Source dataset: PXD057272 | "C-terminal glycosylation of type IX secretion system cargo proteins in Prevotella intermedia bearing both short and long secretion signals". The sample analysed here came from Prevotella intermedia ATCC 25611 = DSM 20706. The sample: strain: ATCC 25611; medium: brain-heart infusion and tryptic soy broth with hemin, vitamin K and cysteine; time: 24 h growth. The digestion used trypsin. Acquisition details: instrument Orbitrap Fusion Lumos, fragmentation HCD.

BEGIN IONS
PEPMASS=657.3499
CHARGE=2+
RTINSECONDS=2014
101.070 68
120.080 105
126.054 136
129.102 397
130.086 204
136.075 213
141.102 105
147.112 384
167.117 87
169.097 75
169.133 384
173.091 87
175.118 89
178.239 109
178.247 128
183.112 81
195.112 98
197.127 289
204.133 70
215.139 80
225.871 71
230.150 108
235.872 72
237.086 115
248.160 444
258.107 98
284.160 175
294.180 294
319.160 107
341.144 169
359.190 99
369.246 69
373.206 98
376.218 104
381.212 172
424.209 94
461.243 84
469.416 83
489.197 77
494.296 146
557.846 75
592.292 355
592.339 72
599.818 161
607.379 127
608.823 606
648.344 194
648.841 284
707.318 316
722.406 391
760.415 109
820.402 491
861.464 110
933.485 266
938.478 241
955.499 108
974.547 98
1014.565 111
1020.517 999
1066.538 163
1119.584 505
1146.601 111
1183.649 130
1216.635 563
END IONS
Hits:
- PPVSILDSEQTK [99%]
Mods: none
Chemical formula: C57H96N14O21
Monoisotopic mass: 1312.6874 Da
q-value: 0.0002
Organism: Prevotella intermedia
Observed mass: 1312.685 Da
Termini: one end was not made by the enzyme
Stretches of unproven order: S8-E9
Peak annotations: y9 = 1020.52 | y11++ = 608.82 | y11 = 1216.64 | y10 = 1119.58 | y7 = 820.40 | y2 = 248.16 | y1-H2O = 129.10 | b7 = 722.41 | int PV-CO = 169.13 | y1 = 147.11 | y5 = 592.29 | y6 = 707.32 | b3 = 294.18 | int PV = 197.13 | parent-NH3++ = 648.84 | y8 = 933.49 | b9 = 938.48 | y1-NH3 = 130.09 | parent-H2O++ = 648.34 | int PVS = 284.16 | b4 = 381.21 | b10 = 1066.54 | y11-H2O++ = 599.82 | b5 = 494.30 | b6 = 607.38 | y2-H2O = 230.15 | y3 = 376.22 | y3-NH3 = 359.19 | b2 = 195.11 | int EQ = 258.11 | a2 = 167.12 | imm(Q) = 101.07